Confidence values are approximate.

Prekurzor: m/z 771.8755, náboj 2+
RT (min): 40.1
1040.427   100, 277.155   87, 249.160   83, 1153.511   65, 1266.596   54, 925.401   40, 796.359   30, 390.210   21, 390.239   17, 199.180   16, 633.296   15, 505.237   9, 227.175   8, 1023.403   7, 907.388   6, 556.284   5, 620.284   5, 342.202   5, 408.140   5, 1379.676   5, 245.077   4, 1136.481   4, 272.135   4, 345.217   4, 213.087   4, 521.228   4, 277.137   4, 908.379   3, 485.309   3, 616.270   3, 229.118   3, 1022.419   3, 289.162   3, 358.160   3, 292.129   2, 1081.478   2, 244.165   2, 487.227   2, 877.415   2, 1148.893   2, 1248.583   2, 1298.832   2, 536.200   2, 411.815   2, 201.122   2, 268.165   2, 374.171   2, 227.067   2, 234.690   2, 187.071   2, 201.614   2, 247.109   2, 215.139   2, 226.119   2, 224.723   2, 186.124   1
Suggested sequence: YLLIDEYQDTNR
Assignment confidence: 99%
Theoretical neutral mass: 1541.7362 Da
Mass error: +0.2 ppm
Intensity explained: 92%
Backbone bonds with an ion: 10 of 11
Observed mass: 1541.736 Da
Residues the ladder does not order: N11-R12
Peak annotations: {"199.180": "internal-LL-CO", "201.122": "internal-ID-CO", "227.067": "internal-DE-H2O", "227.175": "internal-LL", "229.118": "internal-ID", "245.077": "internal-DE", "249.160": "a2", "272.135": "y2-NH3", "277.155": "b2", "289.162": "y2", "292.129": "internal-YQ", "342.202": "internal-LID", "358.160": "internal-IDE", "390.210": "y3", "390.239": "b3", "408.140": "internal-DEY", "485.309": "b4-H2O", "487.227": "y4-H2O", "505.237": "y4", "521.228": "internal-IDEY", "536.200": "internal-DEYQ", "616.270": "y5-NH3", "633.296": "y5", "796.359": "y6", "907.388": "y7-H2O", "908.379": "y7-NH3", "925.401": "y7", "1022.419": "y8-H2O", "1023.403": "y8-NH3", "1040.427": "y8", "1136.481": "y9-NH3", "1153.511": "y9", "1248.583": "y10-H2O", "1266.596": "y10", "1379.676": "y11"}

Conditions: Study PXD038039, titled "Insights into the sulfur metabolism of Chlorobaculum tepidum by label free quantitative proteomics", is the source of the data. Species sampled: Chlorobaculum tepidum TLS. Sample conditions: material: extracellular sulfur globules; time: 40 hours post incubation. The proteins were cleaved with trypsin. MS2 fragmentation method: HCD.